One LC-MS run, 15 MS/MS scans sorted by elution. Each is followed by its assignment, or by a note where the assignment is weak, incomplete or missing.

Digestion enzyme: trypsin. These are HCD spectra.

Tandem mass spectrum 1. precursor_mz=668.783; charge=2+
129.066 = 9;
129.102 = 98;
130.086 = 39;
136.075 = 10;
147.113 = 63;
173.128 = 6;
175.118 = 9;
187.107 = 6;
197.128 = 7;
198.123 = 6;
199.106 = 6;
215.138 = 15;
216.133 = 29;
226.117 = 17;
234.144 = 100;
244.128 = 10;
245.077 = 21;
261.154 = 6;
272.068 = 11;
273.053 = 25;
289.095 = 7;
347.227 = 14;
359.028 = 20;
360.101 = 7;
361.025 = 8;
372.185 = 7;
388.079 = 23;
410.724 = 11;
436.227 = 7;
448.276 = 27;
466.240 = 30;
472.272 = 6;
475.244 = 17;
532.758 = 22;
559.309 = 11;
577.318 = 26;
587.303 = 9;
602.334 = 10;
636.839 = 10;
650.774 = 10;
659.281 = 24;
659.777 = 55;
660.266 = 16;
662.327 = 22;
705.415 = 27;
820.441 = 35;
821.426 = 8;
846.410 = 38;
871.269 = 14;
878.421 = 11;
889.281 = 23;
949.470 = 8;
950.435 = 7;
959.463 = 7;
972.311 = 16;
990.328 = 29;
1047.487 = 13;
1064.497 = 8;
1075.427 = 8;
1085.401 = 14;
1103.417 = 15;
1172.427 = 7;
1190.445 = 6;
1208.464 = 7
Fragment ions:
147.113  y1 +K
234.144  y2 +S
347.227  y3 +L
448.276  y4 +T
577.318  y5 +E
705.415  y6 +K
820.441  y7 +D
410.724  y7(2+)
949.470  y8 +E
475.244  y8(2+)
1064.497  y9 +D
532.758  y9(2+)
273.053  b2 +C(+39.99)E
388.079  b3 +D
889.281  b7
990.328  b8 +T
1103.417  b9 +L
1190.445  b10 +S
129.102  y1-H2O
130.086  y1-NH3
216.133  y2-H2O
559.309  y5-H2O
466.240  y8-H2O(2+)
1047.487  y9-NH3
871.269  b7-H2O
972.311  b8-H2O
1085.401  b9-H2O
1172.427  b10-H2O
1075.427  a9
659.777  precursor-H2O(2+)
660.266  precursor-NH3(2+)
197.128  int TL-H2O
215.138  int TL
244.128  int DK
245.077  int ED
360.101  int DED
472.272  int KETL
Ranking: {"C(+39.99)EDEDKETLSK": "75%"}

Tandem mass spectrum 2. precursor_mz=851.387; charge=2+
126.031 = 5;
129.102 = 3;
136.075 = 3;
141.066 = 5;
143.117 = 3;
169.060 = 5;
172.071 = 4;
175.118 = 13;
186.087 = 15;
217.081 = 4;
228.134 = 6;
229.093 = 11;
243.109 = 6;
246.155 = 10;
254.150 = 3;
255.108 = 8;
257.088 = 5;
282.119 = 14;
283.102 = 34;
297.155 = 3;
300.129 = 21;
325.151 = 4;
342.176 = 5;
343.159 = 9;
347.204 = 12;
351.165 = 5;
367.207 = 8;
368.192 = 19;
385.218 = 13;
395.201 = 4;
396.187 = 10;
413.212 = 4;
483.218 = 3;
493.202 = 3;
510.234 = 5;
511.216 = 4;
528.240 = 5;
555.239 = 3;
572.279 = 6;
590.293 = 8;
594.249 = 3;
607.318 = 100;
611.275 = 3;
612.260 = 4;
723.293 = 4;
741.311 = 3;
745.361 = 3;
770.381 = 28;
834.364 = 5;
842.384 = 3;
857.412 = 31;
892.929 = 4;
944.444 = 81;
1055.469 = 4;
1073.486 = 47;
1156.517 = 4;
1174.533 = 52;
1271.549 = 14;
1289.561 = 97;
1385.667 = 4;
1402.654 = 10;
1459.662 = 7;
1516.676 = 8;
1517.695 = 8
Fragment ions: none
Ranking: no reliable match

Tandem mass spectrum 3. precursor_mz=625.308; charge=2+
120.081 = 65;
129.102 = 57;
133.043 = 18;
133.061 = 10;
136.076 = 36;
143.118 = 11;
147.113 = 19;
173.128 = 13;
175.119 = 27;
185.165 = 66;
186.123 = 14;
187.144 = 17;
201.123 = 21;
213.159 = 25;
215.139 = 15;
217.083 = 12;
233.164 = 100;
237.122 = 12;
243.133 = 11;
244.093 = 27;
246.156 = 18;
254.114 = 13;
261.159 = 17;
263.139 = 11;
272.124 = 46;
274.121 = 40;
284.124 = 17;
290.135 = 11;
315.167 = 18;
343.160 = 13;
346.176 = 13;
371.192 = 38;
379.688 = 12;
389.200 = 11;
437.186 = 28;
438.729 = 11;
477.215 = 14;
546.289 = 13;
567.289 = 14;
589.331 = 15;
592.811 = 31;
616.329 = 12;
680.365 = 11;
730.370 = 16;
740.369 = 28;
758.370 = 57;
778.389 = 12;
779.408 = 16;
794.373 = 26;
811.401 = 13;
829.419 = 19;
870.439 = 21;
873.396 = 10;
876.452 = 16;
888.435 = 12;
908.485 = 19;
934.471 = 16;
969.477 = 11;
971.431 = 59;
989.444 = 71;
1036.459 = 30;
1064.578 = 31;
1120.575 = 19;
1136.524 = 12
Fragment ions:
147.113  y1 +K
794.373  y8
1136.524  y12
343.160  b4
129.102  y1-H2O
730.370  y8-CH4SO
971.431  b11-NH3
201.123  a2
315.167  a4
Ranking: {"LN(+0.98)GGLGTGM(+15.99)GLDK": "50%"}

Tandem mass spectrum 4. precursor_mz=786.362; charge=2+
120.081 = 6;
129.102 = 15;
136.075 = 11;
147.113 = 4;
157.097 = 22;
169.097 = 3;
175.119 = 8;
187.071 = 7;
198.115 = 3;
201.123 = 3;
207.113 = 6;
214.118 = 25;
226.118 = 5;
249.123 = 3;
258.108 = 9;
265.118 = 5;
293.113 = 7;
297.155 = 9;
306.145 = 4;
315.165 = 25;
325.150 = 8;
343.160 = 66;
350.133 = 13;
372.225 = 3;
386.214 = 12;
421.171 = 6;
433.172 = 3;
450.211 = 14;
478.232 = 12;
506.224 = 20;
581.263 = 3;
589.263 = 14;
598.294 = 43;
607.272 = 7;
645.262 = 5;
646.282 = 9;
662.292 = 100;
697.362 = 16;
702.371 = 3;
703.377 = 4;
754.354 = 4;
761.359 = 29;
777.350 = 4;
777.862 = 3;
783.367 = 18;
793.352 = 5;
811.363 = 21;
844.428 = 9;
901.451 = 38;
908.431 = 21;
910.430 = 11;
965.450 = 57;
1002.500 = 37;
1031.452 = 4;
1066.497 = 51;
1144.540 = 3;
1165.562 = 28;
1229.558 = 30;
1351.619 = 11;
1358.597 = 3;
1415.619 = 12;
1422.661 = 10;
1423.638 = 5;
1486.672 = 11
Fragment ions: none
Ranking: none found

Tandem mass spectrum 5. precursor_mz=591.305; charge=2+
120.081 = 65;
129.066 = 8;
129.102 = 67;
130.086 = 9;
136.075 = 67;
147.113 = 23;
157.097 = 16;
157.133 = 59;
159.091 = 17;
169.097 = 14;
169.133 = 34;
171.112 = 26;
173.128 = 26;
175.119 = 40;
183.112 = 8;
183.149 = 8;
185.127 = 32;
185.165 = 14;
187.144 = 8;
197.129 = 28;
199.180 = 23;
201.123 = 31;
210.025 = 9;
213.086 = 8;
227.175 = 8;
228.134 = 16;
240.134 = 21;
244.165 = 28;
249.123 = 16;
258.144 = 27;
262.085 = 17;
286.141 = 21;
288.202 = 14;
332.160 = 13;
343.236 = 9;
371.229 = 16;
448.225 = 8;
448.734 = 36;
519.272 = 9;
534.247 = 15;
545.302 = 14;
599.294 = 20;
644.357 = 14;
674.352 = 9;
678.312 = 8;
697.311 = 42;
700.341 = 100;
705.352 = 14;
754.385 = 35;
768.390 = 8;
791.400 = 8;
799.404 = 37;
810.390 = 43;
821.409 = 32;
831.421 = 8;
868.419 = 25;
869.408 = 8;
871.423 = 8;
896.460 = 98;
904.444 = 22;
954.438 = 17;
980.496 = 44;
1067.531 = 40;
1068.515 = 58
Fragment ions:
175.119  y1 +R
599.294  y4 +YNF
700.341  y5 +T
799.404  y6 +V
896.460  y7 +P
448.734  y7(2+)
1068.515  y9 +GD
171.112  b2 +IG
286.141  b3 +D
258.144  a3
120.081  Imm-F
136.075  Imm-Y
Ranking: {"IGDPVTYNFR": "90%"}
Explained intensity: 37%
Stretches of unproven order: Y7-F9

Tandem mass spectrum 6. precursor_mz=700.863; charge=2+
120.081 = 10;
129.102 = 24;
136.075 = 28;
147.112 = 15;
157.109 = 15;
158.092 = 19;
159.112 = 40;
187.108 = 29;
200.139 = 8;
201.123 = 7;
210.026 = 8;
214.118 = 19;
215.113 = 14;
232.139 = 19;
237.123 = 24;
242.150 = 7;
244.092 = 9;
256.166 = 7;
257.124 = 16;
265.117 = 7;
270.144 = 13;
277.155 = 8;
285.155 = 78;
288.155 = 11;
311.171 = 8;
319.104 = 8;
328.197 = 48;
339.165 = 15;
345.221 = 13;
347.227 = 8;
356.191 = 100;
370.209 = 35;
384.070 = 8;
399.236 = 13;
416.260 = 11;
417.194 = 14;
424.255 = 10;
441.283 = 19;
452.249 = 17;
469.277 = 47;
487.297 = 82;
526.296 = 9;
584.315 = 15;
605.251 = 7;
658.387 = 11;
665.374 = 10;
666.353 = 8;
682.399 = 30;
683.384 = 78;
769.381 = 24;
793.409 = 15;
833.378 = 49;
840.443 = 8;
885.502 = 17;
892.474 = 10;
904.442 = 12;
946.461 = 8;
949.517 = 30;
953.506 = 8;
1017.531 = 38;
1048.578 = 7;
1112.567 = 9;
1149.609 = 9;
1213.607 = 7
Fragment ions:
147.112  y1 +K
347.227  y3 +SL
793.409  y7
892.474  y8 +V
1112.567  y10 +YG
1213.607  y11 +T
187.108  b2 +SV
288.155  b3 +T
129.102  y1-H2O
885.502  y9-CH4SO
1149.609  y11-CH4SO
270.144  b3-H2O
159.112  a2
136.075  Imm-Y
Ranking: {"SVTYGVEM(+15.99)VASLK via the M+1 peak": "90%"}
Explained intensity: 18%
Stretches of unproven order: S1-V2, Y4-G5, E7-A10, S11-L12

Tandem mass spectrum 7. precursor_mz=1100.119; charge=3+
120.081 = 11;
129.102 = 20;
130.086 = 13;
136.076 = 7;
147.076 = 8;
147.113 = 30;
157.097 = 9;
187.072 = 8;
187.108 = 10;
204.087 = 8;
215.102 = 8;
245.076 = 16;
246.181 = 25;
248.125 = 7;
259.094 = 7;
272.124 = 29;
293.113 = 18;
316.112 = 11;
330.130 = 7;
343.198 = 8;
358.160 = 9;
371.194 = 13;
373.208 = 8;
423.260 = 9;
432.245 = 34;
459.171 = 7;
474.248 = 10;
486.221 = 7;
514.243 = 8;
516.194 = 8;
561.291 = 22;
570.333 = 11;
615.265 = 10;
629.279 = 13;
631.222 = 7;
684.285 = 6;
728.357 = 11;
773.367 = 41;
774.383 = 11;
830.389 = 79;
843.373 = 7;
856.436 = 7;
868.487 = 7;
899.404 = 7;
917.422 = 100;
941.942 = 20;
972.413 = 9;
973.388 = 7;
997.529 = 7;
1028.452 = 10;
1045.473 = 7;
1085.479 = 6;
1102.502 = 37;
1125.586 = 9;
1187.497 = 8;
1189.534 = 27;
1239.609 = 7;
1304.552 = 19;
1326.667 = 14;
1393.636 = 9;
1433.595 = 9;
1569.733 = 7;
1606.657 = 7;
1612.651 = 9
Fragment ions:
147.113  y1 +K
246.181  y2 +V
432.245  y4 +GE
561.291  y5 +E
773.367  y7 +PD
830.389  y8 +G
917.422  y9 +S
1045.473  y10 +Q
1102.502  y11 +G
1189.534  y12 +S
1304.552  y13 +D
1433.595  y14 +E
157.097  b2 +GV
272.124  b3 +D
371.194  b4 +V
486.221  b5 +D
615.265  b6 +E
843.373  b8 +LD
972.413  b9 +E
1187.497  b11 +NT
130.086  y1-NH3
899.404  y9-H2O
1028.452  y10-NH3
514.243  y10-H2O(2+)
1085.479  y11-NH3
973.388  y19-H2O(2+)
129.102  a2
343.198  a4
187.072  int EG
187.108  int VD-CO
215.102  int VD
245.076  int DE
316.112  int EGE
330.130  int DVD
358.160  int DEL
459.171  int DVDE
120.081  Imm-F
Ranking: {"GVDVDELDENTFQDDGDEDSGQSGPDEGEVK via the M+1 peak": "98%"}
Explained intensity: 73%
Stretches of unproven order: G1-V2, L7-D8, N10-T11, F12-D17, P25-D26, G28-E29

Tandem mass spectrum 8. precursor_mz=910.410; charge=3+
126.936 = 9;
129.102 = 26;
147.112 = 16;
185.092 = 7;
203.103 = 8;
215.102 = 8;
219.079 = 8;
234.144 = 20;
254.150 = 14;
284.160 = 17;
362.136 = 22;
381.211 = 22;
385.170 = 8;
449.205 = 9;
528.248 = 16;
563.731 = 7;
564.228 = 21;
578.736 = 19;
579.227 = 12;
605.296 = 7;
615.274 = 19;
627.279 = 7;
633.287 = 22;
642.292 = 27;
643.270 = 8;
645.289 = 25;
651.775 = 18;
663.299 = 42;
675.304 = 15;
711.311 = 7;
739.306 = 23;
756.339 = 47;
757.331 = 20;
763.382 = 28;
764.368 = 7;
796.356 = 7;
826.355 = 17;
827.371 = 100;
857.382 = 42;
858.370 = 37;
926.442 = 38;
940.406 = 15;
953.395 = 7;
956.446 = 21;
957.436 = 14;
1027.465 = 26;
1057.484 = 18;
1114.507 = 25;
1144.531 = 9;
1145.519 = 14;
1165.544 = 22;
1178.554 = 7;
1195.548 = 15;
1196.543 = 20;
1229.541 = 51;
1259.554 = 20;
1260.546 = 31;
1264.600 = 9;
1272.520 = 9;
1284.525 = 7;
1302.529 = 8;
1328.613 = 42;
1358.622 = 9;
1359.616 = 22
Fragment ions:
147.112  y1 +K
234.144  y2 +S
381.211  y3 +F
528.248  y4 +M(+15.99)
642.292  y5 +N
756.339  y6 +N
857.382  y7 +T
956.446  y8 +V
1057.484  y9 +T
1144.531  y10 +S
1259.554  y11 +D
1358.622  y12 +V
203.103  b2 +TT
129.102  y1-H2O
739.306  y6-NH3
185.092  b2-H2O
284.160  b3-H2O
1359.616  y12 M+1
Ranking: {"TTVMDVYN(+0.98)SMAGVVDSTVTNNM(+15.99)FSK via the M+1 peak": "85%"}
Explained intensity: 30%
Stretches of unproven order: V3-V13

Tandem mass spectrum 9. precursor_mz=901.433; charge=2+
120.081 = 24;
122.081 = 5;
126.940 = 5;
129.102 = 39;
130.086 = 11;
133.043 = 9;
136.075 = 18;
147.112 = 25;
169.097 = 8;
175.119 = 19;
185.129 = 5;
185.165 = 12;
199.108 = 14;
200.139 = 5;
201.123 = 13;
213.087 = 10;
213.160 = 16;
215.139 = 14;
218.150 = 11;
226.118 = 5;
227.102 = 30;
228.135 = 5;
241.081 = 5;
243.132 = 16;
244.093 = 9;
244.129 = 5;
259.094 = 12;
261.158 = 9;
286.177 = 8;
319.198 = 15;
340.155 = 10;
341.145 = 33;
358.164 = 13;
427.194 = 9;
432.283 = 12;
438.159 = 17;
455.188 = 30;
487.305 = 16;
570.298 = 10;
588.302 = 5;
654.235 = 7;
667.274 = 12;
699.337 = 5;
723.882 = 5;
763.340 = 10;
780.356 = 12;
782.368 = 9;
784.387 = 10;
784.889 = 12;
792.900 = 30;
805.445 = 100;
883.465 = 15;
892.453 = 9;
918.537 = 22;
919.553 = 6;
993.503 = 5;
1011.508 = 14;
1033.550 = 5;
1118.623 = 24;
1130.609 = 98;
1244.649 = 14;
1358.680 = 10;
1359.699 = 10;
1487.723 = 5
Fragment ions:
147.112  y1 +K
218.150  y2 +A
319.198  y3 +T
432.283  y4 +L
805.445  y7 +PFE
918.537  y8 +I
1033.550  y9 +D
1130.609  y10 +P
1244.649  y11 +N
1358.680  y12 +N
1487.723  y13 +E
792.900  y14(2+) +P
129.102  y1-H2O
130.086  y1-NH3
200.139  y2-H2O
201.123  y2-NH3
784.387  y14-NH3(2+)
654.235  b6-NH3
199.108  int TP
213.087  int PD
215.139  int LT
227.102  int PE
243.132  int EL
244.093  int EN
286.177  int LTA
341.145  int PEN
455.188  int PENN
588.302  int PFELT
699.337  int PDIPFE
120.081  Imm-F
784.889  y14-NH3(2+) M+1
Ranking: {"DTPENNPDIPFELTAK via the M+1 peak": "99%"}
Explained intensity: 65%
Stretches of unproven order: D1-T2, P10-E12

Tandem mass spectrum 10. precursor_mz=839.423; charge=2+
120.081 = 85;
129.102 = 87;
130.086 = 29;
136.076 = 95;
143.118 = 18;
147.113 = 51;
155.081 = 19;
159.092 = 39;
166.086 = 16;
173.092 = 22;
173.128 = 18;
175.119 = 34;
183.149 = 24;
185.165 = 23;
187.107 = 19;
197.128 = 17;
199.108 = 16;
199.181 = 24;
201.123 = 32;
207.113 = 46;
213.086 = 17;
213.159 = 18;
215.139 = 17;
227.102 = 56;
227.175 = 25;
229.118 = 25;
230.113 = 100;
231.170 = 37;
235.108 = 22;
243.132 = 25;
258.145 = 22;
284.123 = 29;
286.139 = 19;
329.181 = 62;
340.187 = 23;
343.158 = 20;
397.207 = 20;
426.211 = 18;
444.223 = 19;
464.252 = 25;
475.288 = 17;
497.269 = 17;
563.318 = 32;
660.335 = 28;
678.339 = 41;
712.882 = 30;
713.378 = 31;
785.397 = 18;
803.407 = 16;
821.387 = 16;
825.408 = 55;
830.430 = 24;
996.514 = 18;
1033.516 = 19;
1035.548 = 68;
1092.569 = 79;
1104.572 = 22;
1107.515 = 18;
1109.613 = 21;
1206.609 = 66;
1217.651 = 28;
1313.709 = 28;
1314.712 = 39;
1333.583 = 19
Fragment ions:
231.170  y2 +LV
230.113  b2 +TQ
329.181  b3 +V
678.339  b6 +YSV
1333.583  b12
213.159  y2-H2O
213.086  b2-NH3
660.335  b6-H2O
284.123  int GPE
340.187  int PEL
397.207  int GPEL
136.076  Imm-Y
Ranking: {"TQVYSVEDQGPELLV via the M+1 peak": "90%"}
Explained intensity: 24%
Taxon: Stylophora pistillata
Stretches of unproven order: T1-Q2, Y4-V6, E7-E12, L14-V15

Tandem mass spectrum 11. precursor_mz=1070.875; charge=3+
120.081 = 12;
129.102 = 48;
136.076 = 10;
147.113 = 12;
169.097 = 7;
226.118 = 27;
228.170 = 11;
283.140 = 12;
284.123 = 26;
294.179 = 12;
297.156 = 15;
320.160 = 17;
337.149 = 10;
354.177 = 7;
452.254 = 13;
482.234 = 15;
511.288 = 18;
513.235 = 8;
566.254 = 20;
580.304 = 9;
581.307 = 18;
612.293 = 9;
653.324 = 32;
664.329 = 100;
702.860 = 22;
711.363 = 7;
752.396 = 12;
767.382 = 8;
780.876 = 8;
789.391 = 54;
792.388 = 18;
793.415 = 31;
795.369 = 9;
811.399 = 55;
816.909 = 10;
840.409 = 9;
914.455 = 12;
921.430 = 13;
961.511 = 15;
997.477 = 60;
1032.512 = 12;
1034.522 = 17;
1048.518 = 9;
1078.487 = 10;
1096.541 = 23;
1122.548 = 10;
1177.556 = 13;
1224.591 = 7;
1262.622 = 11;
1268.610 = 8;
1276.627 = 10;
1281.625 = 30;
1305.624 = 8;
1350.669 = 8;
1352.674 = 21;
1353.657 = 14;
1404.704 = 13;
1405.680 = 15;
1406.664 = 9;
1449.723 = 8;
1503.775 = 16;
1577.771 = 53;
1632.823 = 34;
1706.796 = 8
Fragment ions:
147.113  y1 +K
294.179  y2 +F
452.254  y4 +SA
664.329  y6 +PD
811.399  y7 +F
997.477  y8 +W
1096.541  y9 +V
1224.591  y10 +Q
1281.625  y11 +G
1352.674  y12 +A
1577.771  y14 +PQ
789.391  y14(2+)
1706.796  y15 +E
228.170  b2 +KV
511.288  b5 +PAD
793.415  b8 +PAN
961.511  b10 +PA
1305.624  b13 +SQE
653.324  b13(2+)
1404.704  b14 +V
702.860  b14(2+)
1503.775  b15 +V
752.396  b15(2+)
1632.823  b16 +E
816.909  b16(2+)
129.102  y1-H2O
780.876  y14-NH3(2+)
1048.518  b21-H2O(2+)
1449.723  b28-H2O(2+)
169.097  int PA
226.118  int PQ
283.140  int PAN
284.123  int PAD
297.156  int PQA
354.177  int ANPA
482.234  int PQAGQ
566.254  int PADPAN
581.307  int PQAGQV
120.081  Imm-F
Ranking: {"KVPADPANPASQEVVEPQAGQVWFPDSAFK via the M+1 peak": "99%"}
Explained intensity: 77%
Stretches of unproven order: K1-V2, P3-D5, P6-N8, P9-A10, S11-E13, P17-Q18, P25-D26, S27-A28

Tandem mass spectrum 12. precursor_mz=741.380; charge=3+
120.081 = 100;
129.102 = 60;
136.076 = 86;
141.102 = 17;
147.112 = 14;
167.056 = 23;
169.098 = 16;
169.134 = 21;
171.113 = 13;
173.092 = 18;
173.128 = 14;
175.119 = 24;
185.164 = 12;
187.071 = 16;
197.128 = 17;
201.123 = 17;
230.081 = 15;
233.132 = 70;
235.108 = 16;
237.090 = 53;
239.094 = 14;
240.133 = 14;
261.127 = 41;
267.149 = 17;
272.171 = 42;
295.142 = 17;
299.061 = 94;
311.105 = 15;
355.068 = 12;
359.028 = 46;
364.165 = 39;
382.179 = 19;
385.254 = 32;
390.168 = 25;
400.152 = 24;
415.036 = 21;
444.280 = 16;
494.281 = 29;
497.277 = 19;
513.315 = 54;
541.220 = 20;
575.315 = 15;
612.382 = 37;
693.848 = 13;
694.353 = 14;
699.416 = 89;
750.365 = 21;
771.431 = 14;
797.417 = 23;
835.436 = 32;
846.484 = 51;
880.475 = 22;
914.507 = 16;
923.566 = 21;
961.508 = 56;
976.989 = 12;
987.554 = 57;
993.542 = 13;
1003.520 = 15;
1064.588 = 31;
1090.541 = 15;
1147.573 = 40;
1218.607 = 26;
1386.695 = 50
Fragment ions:
175.119  y1 +R
272.171  y2 +P
385.254  y3 +L
513.315  y4 +Q
612.382  y5 +V
699.416  y6 +S
846.484  y7 +F
961.508  y8 +D
1090.541  y9 +E
1147.573  y10 +G
1218.607  y11 +A
1386.695  y13 +PA
693.848  y13(2+)
261.127  b2 +M(+15.99)L
390.168  b3 +E
835.436  b7
1003.520  b9 +PA
197.128  b2-CH4SO
233.132  a2
141.102  int PA-CO
169.098  int PA
187.071  int EG
235.108  int FS
240.133  int PAA
120.081  Imm-F
694.353  y13(2+) M+1
Ranking: {"M(+15.99)LEGFKIPAAGEDFSVQLPR via the M+1 peak": "99%"}
Explained intensity: 48%
Stretches of unproven order: M1-L2, G4-I7, P8-A9

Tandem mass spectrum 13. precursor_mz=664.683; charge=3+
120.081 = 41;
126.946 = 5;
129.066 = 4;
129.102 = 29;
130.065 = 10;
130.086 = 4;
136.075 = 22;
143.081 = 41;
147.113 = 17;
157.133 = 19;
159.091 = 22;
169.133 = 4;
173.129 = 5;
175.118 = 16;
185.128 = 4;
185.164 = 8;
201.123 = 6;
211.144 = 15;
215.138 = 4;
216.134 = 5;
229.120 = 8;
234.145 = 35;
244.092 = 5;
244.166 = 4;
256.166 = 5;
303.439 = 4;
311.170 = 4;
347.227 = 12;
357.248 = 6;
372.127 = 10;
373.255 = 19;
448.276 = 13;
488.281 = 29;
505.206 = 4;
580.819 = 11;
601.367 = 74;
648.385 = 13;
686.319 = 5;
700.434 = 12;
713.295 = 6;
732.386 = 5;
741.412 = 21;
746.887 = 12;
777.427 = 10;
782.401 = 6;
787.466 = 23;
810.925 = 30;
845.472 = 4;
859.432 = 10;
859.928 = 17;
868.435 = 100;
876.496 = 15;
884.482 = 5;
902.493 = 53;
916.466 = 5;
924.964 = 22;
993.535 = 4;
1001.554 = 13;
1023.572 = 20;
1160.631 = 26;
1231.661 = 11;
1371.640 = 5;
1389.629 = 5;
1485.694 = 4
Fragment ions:
147.113  y1 +K
234.145  y2 +S
347.227  y3 +I
448.276  y4 +T
648.385  y6 +SL
777.427  y7 +E
876.496  y8 +V
1023.572  y9 +F
1160.631  y10 +H
580.819  y10(2+)
1231.661  y11 +A
746.887  y13(2+) +NF
782.401  y14(2+) +A
810.925  y15(2+) +G
868.435  y16(2+) +N(+0.98)
924.964  y17(2+) +L
143.081  b2 +AA
256.166  b3 +L
129.102  y1-H2O
130.086  y1-NH3
216.134  y2-H2O
859.432  y16-H2O(2+)
859.928  y16-NH3(2+)
916.466  y17-NH3(2+)
129.066  int GA
157.133  int AL-CO
173.129  int SL-CO
185.128  int AL
201.123  int SL
215.138  int LT
229.120  int LN(+0.98)
244.092  int N(+0.98)GA
120.081  Imm-F
Ranking: {"AALN(+0.98)GANFAHFVESLTISK via the M+1 peak": "90%"}
Explained intensity: 57%
Stretches of unproven order: N7-F8, S14-L15

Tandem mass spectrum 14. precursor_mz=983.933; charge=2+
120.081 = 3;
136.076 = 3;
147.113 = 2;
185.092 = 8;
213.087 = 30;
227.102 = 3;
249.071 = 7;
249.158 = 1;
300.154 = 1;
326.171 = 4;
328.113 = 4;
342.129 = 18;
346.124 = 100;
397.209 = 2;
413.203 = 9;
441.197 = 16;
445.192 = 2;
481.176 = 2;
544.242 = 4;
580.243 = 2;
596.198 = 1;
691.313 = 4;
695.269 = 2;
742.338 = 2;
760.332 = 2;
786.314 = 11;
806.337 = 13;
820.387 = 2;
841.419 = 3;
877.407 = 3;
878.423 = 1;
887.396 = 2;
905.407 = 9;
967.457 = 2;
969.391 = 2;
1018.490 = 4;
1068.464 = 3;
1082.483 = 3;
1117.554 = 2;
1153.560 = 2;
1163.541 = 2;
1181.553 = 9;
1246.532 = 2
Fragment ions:
249.071  y2 +DD
346.124  y3 +P
445.192  y4 +V
786.314  y7 +PED
820.387  b7
967.457  b8 +F
1082.483  b9 +D
1181.553  b10 +V
328.113  y3-H2O
1018.490  b9-CH4SO
1117.554  b10-CH4SO
1163.541  b10-H2O
249.158  a2
1153.560  a10
185.092  int PD-CO
213.087  int PD
227.102  int PE
300.154  int LDA
326.171  int PLD
342.129  int PED
397.209  int PLDA
441.197  int DVPE
481.176  int DAM(+15.99)F
544.242  int PLDAM(+15.99)
691.313  int PLDAM(+15.99)F
120.081  Imm-F
136.076  Imm-Y
Ranking: {"IYPLDAM(+15.99)FDVPEDVPDD": "90%"}
Explained intensity: 81%
Stretches of unproven order: I1-M7, P11-D13

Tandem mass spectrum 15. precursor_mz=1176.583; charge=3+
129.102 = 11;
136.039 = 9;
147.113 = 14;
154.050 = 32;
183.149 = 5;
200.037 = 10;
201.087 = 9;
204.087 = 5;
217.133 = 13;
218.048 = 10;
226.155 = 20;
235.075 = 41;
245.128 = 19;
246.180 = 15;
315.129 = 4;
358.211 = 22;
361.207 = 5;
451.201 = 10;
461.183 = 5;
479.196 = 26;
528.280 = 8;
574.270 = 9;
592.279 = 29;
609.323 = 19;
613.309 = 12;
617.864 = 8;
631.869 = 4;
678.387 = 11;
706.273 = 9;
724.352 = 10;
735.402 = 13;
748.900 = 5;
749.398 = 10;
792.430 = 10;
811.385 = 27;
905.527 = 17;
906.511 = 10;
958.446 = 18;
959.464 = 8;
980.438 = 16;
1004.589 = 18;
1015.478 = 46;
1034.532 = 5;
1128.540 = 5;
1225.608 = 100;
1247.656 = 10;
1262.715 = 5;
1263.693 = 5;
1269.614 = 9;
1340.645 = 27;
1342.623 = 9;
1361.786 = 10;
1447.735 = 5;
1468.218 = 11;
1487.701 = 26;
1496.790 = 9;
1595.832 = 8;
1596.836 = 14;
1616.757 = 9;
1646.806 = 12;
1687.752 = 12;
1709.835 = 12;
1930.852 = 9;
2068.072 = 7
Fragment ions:
147.113  y1 +K
246.180  y2 +V
361.207  y3 +D
609.323  y5 +TF
724.352  y6 +D
811.385  y7 +S
958.446  y8 +F
1015.478  y9 +G
1225.608  y11 +PL
613.309  y11(2+)
1340.645  y12 +D
1487.701  y13 +F
1616.757  y14 +E
1930.852  y18
235.075  b2 +SM(+15.99)
479.196  b4 +PF
592.279  b5 +L
1496.790  b14
748.900  b14(2+)
129.102  y1-H2O
461.183  b4-H2O
528.280  b5-CH4SO
574.270  b5-H2O
451.201  a4
201.087  int EA
217.133  int PF-CO
226.155  int PK
245.128  int PF
315.129  int GGEA
358.211  int PFL
749.398  b14(2+) M+1
Ranking: {"SM(+15.99)PFLPKPQNLGGLVGGEAEFDPLGFSDTFDVK via the M+2 peak": "90%", "SM(+15.99)PFLPKPQN(+0.98)LGGLVGGEAEFDPLGFSDTFDVK via the M+1 peak": "5%"}
Explained intensity: 64%
Stretches of unproven order: S1-M2, P3-F4, P6-L14, G16-A19, P23-L24, T29-F30